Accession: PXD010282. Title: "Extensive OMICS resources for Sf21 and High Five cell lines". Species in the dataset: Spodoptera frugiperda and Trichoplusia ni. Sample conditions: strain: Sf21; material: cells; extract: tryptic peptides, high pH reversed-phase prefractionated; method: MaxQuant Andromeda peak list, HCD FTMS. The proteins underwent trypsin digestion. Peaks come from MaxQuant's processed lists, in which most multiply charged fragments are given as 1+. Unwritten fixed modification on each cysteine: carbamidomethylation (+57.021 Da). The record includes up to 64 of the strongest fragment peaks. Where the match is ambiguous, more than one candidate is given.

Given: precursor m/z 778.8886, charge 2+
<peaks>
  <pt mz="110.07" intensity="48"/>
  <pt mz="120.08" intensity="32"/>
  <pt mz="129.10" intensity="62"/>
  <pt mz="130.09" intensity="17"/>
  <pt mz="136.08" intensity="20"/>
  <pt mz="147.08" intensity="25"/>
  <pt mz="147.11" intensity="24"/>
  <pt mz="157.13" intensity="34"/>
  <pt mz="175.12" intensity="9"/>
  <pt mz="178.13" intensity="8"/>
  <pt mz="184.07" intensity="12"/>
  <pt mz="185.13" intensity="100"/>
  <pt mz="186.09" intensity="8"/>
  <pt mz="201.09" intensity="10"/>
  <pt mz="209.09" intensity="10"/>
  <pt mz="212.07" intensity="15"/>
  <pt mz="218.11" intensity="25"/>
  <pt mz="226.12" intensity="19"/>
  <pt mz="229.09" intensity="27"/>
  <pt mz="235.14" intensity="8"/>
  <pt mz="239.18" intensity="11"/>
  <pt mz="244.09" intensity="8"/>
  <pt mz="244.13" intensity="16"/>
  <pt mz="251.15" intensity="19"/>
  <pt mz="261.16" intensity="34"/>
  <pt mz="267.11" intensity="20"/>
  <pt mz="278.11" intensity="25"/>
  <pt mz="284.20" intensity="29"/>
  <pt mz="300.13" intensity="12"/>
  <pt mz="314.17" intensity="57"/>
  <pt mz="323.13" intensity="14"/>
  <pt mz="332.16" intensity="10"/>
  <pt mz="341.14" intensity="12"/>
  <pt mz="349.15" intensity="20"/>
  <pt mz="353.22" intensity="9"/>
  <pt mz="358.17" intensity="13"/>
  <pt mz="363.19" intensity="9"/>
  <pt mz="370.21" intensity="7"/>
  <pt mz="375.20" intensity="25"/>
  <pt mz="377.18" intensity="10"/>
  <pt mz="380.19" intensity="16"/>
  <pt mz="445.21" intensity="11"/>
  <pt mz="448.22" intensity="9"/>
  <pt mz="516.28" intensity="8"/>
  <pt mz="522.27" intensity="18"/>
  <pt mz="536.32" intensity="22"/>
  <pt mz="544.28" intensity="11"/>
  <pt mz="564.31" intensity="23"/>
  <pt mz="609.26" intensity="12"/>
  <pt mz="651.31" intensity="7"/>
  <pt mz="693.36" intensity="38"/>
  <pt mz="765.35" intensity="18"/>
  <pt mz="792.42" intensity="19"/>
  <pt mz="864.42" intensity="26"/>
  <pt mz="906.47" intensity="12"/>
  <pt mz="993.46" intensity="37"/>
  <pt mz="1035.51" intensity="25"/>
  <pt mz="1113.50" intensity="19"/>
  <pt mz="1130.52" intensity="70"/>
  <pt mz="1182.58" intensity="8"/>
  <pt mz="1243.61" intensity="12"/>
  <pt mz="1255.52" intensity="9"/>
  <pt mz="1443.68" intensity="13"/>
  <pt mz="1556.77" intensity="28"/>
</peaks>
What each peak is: 147.11 [y1+ +K], 261.16 [y2+ +N], 375.20 [y3+ +N], 522.27 [y4+ +F], 651.31 [y5+ +E], 765.35 [y6+ +N], 864.42 [y7+ +V], 993.46 [y8+ +E], 1130.52 [y9+ +H], 1243.61 [y10+ +L], 1443.68 [y12+ +AE], 185.13 [b2+ +LA], 314.17 [b3+ +E], 564.31 [b5+ +LH], 693.36 [b6+ +E], 792.42 [b7+ +V], 906.47 [b8+ +N], 1035.51 [b9+ +E], 1182.58 [b10+ +F], 129.10 [y1-H2O+], 130.09 [y1-NH3+], 244.13 [y2-NH3+], 358.17 [y3-NH3+], 1113.50 [y9-NH3+], 157.13 [a2+], 536.32 [a5+], 1556.77 [parent+], 201.09 [internal AE], 229.09 [internal NN], 244.09 [internal NE], 251.15 [internal LH], 267.11 [internal HE], 380.19 [internal ELH], 110.07 [imm(H)], 120.08 [imm(F)]
Peptide call: LAELHEVNEFNNK
Posterior probability: 99%
Other possibilities: none
Formula: C68H105N19O23 | Calculated monoisotopic mass: 1555.7631 Da | Matched intensity: 71% | Bonds covered: 12 of 12 | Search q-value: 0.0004 | Measured neutral mass: 1555.763 Da | Residues whose order the peaks leave open: none